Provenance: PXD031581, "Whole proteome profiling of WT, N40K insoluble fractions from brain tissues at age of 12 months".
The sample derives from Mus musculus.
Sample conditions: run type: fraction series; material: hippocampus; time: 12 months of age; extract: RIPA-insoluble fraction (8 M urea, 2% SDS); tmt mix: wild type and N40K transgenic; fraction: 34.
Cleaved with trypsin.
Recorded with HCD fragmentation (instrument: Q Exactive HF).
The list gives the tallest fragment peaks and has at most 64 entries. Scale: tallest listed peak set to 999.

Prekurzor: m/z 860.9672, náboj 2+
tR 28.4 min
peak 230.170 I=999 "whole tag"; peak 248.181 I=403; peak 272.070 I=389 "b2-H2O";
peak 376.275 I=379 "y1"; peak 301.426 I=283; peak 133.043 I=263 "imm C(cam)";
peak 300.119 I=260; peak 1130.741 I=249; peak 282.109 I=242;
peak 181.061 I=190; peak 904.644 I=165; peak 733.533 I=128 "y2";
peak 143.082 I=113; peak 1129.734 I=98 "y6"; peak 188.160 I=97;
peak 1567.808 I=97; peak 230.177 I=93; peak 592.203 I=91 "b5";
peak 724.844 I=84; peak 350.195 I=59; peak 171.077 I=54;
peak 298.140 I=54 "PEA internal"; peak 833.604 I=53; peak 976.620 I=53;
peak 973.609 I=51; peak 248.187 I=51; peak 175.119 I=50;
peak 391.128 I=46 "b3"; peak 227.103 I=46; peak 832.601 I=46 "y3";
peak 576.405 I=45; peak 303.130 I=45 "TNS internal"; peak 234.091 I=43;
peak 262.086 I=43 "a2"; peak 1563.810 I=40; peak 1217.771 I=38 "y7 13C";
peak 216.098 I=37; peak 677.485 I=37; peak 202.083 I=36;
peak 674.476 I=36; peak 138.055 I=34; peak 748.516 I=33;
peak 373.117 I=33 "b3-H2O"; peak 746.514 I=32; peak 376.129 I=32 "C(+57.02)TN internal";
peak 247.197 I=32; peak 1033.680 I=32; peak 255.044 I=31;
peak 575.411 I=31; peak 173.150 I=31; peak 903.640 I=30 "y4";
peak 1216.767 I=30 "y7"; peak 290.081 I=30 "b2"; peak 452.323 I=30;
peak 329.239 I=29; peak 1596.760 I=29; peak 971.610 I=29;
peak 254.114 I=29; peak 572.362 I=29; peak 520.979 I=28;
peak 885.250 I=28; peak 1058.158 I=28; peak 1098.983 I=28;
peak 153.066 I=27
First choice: (+42.01)-SC(+57.02)TNSPEAVK(+229.16)K(+229.16)
ID confidence: 99%
Other candidates: none found
Modifications: acetylation on the N-terminus, carbamidomethylation on C2, a TMT 6/10/11-plex tag on K10 and a TMT 6/10/11-plex tag on K11 | Error: -1.9 ppm | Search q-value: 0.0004 | From protein: Protein MON2 homolog (Mon2, Q80TL7) | Observed mass: 1719.920 Da | Residues the ladder does not order: S1-C2, P6-E7